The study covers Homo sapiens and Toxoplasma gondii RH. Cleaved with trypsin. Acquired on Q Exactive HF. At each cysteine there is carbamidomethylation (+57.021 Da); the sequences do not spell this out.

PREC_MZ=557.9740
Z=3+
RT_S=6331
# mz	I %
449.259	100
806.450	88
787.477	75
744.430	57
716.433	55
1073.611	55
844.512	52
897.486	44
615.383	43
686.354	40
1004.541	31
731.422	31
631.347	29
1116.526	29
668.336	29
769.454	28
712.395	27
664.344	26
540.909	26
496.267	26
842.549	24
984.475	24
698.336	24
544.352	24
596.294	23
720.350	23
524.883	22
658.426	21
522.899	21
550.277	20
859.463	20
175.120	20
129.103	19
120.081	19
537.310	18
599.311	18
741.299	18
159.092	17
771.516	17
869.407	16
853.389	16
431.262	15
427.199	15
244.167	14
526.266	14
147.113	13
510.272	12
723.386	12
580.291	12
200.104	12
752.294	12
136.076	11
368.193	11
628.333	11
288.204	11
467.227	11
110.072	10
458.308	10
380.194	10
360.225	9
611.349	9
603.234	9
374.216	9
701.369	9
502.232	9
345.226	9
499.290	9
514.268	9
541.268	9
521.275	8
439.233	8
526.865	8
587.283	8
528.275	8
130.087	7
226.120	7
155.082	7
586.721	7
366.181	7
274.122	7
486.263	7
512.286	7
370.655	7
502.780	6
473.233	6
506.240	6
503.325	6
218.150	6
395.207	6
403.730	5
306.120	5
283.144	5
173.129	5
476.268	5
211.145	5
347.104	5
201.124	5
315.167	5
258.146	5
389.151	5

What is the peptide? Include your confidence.
AGAASSVAAAQATALAAAAK
Match probability: 99%
Also possible: none

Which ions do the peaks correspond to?
129.103  y1-H2O+
130.087  y1-NH3+
147.113  y1+
200.104  b3+
201.124  y2-NH3+
218.150  y2+
258.146  SVA internal
360.225  y4+
427.199  b6-H2O+
431.262  y5+
449.259  y10-H2O++
526.266  b7-H2O+
544.352  y6+
615.383  y7+
668.336  b9-H2O+
686.354  b9+
716.433  y8+
769.454  y9-H2O+
787.477  y9+

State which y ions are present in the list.
y1, y2, y4, y5, y6, y7, y8 and y9.

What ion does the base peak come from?
m/z 449.259 is y10-H2O++: the last 10 residues (QATALAAAAK), charge 2+ after loss of water.

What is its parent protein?
U4/U6 small nuclear ribonucleoprotein, putative (BN1205_070080, A0A0F7V9Y0, Toxoplasma gondii), residues 120 to 139; number of other genes with the same peptide: 1.

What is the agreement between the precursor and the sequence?
The computed m/z is 557.9723; the error is therefore +3.0 ppm.